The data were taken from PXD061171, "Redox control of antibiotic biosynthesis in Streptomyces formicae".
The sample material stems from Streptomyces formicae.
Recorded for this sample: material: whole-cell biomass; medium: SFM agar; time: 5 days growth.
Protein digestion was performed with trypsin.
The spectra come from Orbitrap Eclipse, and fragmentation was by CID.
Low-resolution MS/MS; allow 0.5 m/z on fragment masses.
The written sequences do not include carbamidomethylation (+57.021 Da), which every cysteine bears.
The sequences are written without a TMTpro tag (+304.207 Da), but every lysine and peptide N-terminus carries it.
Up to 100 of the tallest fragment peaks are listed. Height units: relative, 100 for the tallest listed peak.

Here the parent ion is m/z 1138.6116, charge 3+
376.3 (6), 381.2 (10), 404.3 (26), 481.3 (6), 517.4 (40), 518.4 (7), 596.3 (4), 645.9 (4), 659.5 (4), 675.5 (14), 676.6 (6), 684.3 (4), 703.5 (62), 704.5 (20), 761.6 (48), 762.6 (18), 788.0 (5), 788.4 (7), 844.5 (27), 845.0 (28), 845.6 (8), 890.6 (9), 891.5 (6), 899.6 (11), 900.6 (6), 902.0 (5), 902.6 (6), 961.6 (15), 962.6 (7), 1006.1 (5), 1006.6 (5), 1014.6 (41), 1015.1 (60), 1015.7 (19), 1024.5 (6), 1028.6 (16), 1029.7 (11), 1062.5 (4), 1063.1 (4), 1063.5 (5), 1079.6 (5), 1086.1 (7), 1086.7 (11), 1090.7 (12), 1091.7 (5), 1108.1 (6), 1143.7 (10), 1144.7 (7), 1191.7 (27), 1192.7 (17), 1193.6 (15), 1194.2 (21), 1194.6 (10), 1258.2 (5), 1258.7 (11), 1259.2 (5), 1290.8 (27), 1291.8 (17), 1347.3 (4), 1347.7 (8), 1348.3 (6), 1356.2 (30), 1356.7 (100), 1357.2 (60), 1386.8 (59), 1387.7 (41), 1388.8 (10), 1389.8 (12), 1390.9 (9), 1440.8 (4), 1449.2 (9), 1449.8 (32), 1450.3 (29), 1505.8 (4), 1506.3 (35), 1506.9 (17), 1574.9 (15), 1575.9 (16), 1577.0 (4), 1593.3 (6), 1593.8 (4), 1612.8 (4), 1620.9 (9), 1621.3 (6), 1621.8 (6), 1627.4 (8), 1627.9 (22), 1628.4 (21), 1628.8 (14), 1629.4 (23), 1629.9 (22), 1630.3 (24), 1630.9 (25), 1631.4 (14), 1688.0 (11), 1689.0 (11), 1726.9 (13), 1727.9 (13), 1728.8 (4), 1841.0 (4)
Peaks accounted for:
y4: 761.6
y4²⁺: 381.2
y5 +E: 890.6
y6 +A: 961.6
y6²⁺: 481.3
y7 +E: 1090.7
y8 +T: 1191.7
y9 +V: 1290.8
y9²⁺: 645.9
y10 +V: 1389.8
y12 +GQ: 1574.9
y12²⁺: 788.0
y13 +L: 1688.0
y13²⁺: 844.5
y14²⁺ +D: 902.0
y16²⁺ +PQ: 1014.6
y17²⁺ +E: 1079.6
y21²⁺: 1258.2
y23²⁺ +PV: 1356.7
y24²⁺ +W: 1449.2
y25²⁺ +L: 1505.8
b1 +V: 404.3
b2 +L: 517.4
b3 +W: 703.5
b5 +PV: 899.6
b6 +E: 1028.6
b7 +D: 1143.7
b10 +GGE: 1386.8
b13 +PQD: 1726.9
y23-H2O²⁺: 1347.3
b12-H2O: 1593.8
a1: 376.3
a3: 675.5
b2 iso1: 518.4
b3 iso1: 704.5
y4 iso1: 762.6
y5 iso1: 891.5
b5 iso1: 900.6
y6 iso1: 962.6
b6 iso1: 1029.7
y7 iso1: 1091.7
b7 iso1: 1144.7
y8 iso1: 1192.7
y9 iso1: 1291.8
b10 iso1: 1387.7
y10 iso1: 1390.9
y12 iso1: 1575.9
y13 iso1: 1689.0
b13 iso1: 1727.9
Proposed sequence: VLWPVEDGGEPQDLGQVVTEAEPGKR
ID confidence: very high, 99%
Alternative assignments: none close
Modifications: only the fixed ones
Molecular formula: C139[13C]14H243N35[15N]4O48
Calculated monoisotopic mass: 3412.8124 Da
Precursor error: +0.2 ppm
Species: Streptomyces formicae
Stretches of unproven order: P4-V5, P11-Q12, G15-Q16, P23-R26